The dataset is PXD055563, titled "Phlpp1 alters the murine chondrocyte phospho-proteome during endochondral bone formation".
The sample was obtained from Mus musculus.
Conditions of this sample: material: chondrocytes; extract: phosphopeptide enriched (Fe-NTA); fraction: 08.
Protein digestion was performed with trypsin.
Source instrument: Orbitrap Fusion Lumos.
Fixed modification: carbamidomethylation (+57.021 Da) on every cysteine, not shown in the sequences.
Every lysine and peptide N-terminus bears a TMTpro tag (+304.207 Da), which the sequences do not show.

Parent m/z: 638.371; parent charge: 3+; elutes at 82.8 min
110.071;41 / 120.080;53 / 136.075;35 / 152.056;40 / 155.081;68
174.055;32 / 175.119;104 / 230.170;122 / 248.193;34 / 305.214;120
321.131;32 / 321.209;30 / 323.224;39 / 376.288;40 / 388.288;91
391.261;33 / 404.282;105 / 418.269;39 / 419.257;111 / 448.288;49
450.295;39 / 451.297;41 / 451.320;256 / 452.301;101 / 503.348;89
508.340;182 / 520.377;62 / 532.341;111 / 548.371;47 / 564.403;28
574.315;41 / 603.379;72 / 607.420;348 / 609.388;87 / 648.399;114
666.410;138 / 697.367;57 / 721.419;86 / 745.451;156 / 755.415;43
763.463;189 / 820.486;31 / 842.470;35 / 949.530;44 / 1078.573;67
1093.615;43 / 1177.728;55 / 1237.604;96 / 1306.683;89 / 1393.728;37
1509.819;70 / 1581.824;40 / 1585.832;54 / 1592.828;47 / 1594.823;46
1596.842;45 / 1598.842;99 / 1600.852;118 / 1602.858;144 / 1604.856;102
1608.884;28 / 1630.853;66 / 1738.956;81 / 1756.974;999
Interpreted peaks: 175.12 [y1] | 607.42 [y2] | 418.27 [y4^2] | 1093.62 [y6] | 1509.82 [y9] | 755.42 [y9^2] | 404.28 [b1] | 503.35 [b2] | 721.42 [b3] | 820.49 [b4] | 949.53 [b5] | 1078.57 [b6] | 1306.68 [b8] | 1393.73 [y8-NH3] | 697.37 [y8-NH3^2] | 376.29 [a1] | 305.21 [tag ion]
Suggested sequence: VVW(+31.99)VEEIDKR [0.45] / VVW(+31.99)VEELDKR [0.45]
The sequence fits with Ile and with Leu.
Measured neutral mass: 1912.091 Da